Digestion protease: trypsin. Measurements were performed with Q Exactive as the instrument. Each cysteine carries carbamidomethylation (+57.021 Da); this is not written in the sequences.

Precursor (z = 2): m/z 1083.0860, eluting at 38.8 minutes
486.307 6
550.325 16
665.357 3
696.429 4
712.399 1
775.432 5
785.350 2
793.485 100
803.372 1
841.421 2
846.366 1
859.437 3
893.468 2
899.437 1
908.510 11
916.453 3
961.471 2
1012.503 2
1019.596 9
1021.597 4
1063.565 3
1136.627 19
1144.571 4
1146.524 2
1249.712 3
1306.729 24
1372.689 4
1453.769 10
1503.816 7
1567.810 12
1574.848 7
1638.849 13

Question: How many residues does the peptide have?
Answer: It has 21 residues.

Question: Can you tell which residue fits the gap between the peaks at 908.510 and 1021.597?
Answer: For a gap of 113.087, the match is leucine or isoleucine (L/I), with residue mass 113.084.

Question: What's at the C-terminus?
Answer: K, that is, lysine.

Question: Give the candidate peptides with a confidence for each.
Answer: IIAGTAANM(ox)GIDIDPPILEPK
Estimated probability: 99%

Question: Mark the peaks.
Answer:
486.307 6 unknown
550.325 16 internal PPILE
665.357 3 unknown
696.429 4 y6
712.399 1 b8
775.432 5 unknown
785.350 2 unknown
793.485 100 y7
803.372 1 unknown
841.421 2 b9-H2O
846.366 1 unknown
859.437 3 b9
893.468 2 unknown
899.437 1 b10-NH3
908.510 11 y8
916.453 3 b10
961.471 2 unknown
1012.503 2 unknown
1019.596 9 unknown
1021.597 4 y9
1063.565 3 unknown
1136.627 19 y10
1144.571 4 b12
1146.524 2 unknown
1249.712 3 y11
1306.729 24 y12
1372.689 4 b14
1453.769 10 y13
1503.816 7 y14-CH4SO
1567.810 12 y14
1574.848 7 y15-CH4SO
1638.849 13 y15